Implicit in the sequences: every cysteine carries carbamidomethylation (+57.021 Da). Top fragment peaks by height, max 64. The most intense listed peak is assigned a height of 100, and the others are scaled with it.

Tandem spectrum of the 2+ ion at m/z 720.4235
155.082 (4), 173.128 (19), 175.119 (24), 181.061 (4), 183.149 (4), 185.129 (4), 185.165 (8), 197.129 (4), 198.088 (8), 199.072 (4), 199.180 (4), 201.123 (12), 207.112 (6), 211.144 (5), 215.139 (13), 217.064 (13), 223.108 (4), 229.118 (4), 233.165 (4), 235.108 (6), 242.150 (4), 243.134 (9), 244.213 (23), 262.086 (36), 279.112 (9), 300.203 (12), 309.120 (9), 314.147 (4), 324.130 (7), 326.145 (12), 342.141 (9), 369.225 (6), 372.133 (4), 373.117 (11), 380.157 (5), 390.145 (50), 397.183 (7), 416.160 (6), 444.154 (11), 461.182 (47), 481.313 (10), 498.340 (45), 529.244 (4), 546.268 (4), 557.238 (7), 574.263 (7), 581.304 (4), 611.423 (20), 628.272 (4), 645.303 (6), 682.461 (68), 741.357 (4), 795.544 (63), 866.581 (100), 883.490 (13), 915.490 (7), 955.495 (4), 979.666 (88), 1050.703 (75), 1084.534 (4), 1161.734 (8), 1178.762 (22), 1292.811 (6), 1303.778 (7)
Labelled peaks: y1 at 175.119 | internal-LP-CO at 183.149 | internal-AL at 185.129 | b2-CH4SO at 198.088 | internal-LP at 211.144 | b2 at 262.086 | internal-NQA at 314.147 | b3-CH4SO at 326.145 | b3-H2O at 372.133 | b3-NH3 at 373.117 | b3 at 390.145 | b4-CH4SO at 397.183 | b4-NH3 at 444.154 | b4 at 461.182 | y4-NH3 at 481.313 | y4 at 498.340 | a5 at 546.268 | b5-NH3 at 557.238 | b5 at 574.263 | b6-CH4SO at 581.304 | y5 at 611.423 | b6-NH3 at 628.272 | b6 at 645.303 | y6 at 682.461 | b7-NH3 at 741.357 | y7 at 795.544 | y8 at 866.581 | y9 at 979.666 | y10 at 1050.703 | y11-NH3 at 1161.734 | y11 at 1178.762 | y12 at 1292.811
Top candidate: M(+15.99)NQALAIALPLIR [0.99]
Error: -0.4 ppm | Observed mass: 1438.832 Da | Order not fixed by the main ion series: P10-I12

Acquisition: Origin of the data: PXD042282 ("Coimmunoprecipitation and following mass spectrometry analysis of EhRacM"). The analysed material came from Entamoeba histolytica HM-1:IMSS. The sample was digested using trypsin. Analysis was carried out on Orbitrap Fusion Lumos.